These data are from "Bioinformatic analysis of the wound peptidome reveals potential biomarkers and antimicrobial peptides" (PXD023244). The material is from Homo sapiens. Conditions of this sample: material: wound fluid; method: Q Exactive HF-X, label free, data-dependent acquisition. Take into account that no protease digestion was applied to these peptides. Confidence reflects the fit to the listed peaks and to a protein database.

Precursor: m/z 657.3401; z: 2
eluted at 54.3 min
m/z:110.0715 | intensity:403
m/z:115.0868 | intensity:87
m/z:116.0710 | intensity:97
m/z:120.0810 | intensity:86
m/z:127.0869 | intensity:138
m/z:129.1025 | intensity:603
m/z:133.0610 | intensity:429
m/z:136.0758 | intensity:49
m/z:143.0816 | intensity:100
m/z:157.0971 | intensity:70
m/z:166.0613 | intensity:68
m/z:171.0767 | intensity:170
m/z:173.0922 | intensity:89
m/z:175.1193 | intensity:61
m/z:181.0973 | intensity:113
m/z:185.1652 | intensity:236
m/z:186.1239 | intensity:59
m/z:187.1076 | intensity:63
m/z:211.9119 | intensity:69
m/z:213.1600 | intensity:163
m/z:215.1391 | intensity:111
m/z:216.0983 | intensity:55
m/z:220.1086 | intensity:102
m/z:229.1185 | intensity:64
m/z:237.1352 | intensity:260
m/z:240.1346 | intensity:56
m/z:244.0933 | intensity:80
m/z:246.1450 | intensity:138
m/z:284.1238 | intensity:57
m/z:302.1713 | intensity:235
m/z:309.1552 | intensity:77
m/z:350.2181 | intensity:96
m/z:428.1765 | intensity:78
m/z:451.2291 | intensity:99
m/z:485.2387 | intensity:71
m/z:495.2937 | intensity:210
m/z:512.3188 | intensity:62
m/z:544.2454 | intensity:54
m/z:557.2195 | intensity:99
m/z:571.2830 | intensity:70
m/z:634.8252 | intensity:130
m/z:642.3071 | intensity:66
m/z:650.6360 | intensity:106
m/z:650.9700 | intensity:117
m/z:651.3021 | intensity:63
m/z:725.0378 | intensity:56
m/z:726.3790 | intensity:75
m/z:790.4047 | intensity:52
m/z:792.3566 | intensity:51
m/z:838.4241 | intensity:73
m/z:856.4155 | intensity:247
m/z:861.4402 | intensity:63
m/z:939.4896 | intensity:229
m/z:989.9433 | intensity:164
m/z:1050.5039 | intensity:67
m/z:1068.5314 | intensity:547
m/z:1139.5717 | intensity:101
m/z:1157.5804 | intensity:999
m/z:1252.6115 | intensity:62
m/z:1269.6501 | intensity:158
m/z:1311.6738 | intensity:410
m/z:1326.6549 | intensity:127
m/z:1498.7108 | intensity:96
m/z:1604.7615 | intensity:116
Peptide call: KVLGNPSNEELN, good, 90%
Chemical formula: C55H92N16O21; Theoretical neutral mass: 1312.6623 Da; Precursor error: +2.6 ppm; Bonds covered: 4 of 11; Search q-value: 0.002; Species: Homo sapiens; Observed mass: 1312.666 Da; Order not fixed by the main ion series: K1-N5, P6-E9
Fragment ions: 1068.5314 [b10] | 133.0610 [y1] | 939.4896 [b9] | 495.2937 [b5-17] | 246.1450 [y2] | 229.1185 [y2-17] | 512.3188 [b5]